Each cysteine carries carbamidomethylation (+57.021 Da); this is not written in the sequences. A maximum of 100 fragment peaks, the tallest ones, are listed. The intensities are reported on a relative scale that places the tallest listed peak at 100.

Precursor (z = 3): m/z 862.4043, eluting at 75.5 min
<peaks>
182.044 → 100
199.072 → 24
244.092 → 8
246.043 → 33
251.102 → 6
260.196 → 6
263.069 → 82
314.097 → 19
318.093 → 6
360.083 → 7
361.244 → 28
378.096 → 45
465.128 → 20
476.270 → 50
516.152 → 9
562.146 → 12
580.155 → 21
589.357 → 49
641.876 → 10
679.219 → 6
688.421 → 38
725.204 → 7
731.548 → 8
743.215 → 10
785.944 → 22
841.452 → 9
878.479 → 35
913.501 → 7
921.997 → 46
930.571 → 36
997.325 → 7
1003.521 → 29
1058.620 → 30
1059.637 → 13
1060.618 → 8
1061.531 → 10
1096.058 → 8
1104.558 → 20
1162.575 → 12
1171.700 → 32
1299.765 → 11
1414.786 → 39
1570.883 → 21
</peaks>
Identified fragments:
m/z 260.20: y_2
m/z 361.24: y_3
m/z 476.27: y_4
m/z 589.36: y_5
m/z 688.42: y_6
m/z 930.57: y_7
m/z 1058.62: y_8
m/z 1171.70: y_9
m/z 1299.77: y_10
m/z 1414.79: y_11
m/z 1570.88: y_13
m/z 785.94: y_13++
m/z 878.48: y_15++
m/z 922.00: y_16++
m/z 1003.52: y_17++
m/z 1104.56: y_19++
m/z 263.07: b_2
m/z 378.10: b_3
m/z 465.13: b_4
m/z 580.16: b_5
m/z 743.22: b_6
m/z 641.88: y_10-NH3++
m/z 841.45: y_14-NH3++
m/z 1096.06: y_19-NH3++
m/z 199.07: b_2-CH4SO
m/z 314.10: b_3-CH4SO
m/z 360.08: b_3-H2O
m/z 562.15: b_5-H2O
m/z 679.22: b_6-CH4SO
m/z 725.20: b_6-H2O
m/z 997.33: b_9-H2O
m/z 244.09: int DQ
m/z 251.10: int YS
m/z 318.09: int DSD
Sequences that fit:
- DM(+15.99)DSDYSGQGVDQLQK(+114.04)VIDTIK (high, 99%)
Chemical formula: C107H173N29O43S
Mass error: -2.0 ppm
Explained intensity: 80%
Backbone bonds with an ion: 17 of 21
Neutral mass: 2584.191 Da

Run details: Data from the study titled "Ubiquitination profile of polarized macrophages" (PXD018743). Organism: Mus musculus. Sample conditions: material: macrophages; treatment: vehicle (PBS); extract: K-ε-GG ubiquitin remnant peptide enrichment. Protease: trypsin. Mass spectrometer Q Exactive, fragmentation HCD.